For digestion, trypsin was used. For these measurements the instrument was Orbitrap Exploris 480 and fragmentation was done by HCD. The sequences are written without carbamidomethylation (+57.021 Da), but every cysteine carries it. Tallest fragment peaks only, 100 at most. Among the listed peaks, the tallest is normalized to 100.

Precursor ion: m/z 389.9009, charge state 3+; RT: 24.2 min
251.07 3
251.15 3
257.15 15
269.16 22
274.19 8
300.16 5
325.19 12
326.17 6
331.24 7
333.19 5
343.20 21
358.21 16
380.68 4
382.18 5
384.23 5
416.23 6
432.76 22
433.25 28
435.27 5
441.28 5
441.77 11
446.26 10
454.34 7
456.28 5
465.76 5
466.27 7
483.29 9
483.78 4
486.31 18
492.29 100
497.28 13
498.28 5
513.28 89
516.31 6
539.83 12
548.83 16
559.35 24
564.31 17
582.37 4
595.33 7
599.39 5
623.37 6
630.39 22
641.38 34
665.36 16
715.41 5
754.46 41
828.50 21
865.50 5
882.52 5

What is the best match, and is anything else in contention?
ALTQLKPFIH
How sure: confident, 99%
Not ruled out: none in contention

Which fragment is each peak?
y2-18 251.15
y4^2 257.15
y2 269.16
internal LTQ-18 325.19
internal LTQ 343.20
internal PFI 358.21
y3 416.23
y7-17^2 433.25
y7^2 441.77
internal LTQL 456.28
y8-18^2 483.29
y8-17^2 483.78
internal LKPF 486.31
y8^2 492.29
y4 513.28
y9-18^2 539.83
y9^2 548.83
y5 641.38
y6 754.46
y7-17 865.50
y7 882.52

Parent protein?
Acetyltransferase, GNAT family (MXAN_6704, Q1CXQ2), residues 67 to 76.